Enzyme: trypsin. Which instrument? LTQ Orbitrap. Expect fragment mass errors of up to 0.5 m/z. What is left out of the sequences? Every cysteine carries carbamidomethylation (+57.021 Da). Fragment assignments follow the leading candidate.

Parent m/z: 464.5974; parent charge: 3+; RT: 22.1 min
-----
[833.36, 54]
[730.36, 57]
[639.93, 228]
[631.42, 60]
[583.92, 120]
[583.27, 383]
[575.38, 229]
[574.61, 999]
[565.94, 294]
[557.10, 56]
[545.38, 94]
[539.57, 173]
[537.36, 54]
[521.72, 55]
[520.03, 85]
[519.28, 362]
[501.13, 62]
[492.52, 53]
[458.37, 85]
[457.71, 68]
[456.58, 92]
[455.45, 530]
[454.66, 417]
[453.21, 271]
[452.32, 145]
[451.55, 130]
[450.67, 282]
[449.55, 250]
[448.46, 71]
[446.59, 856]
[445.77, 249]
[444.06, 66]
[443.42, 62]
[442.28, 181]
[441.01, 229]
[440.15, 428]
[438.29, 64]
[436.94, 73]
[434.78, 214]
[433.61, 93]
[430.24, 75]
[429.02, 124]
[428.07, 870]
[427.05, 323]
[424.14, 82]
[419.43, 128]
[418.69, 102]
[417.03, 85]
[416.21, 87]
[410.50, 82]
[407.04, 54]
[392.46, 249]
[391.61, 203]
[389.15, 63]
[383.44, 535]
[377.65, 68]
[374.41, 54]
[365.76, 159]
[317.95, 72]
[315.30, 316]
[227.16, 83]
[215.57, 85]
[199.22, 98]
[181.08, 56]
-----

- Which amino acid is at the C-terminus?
  R, arginine.

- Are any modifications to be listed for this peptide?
  Yes, this peptide has a heavy SILAC label on K11 and a heavy SILAC label on R12.

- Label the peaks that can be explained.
  181.08 is y1, 315.30 is y2, 545.38 is y4, 730.36 is y6, 365.76 is y6++, 450.67 is y8++, 519.28 is y9++, 583.27 is y10++, 639.93 is y11++, 427.05 is y11+++, 227.16 is b2, 424.14 is b8++, 539.57 is b10++, 199.22 is a2

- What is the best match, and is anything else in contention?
  LLQHGINADDK(+6.02)R(+6.02), 0.99

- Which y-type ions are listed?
  y1, y2, y4, y6, y8, y9, y10 and y11.

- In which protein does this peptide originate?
  Importin-9 (Ipo9, Q91YE6), residues 866 to 877 (other genes whose proteins hold it: 1).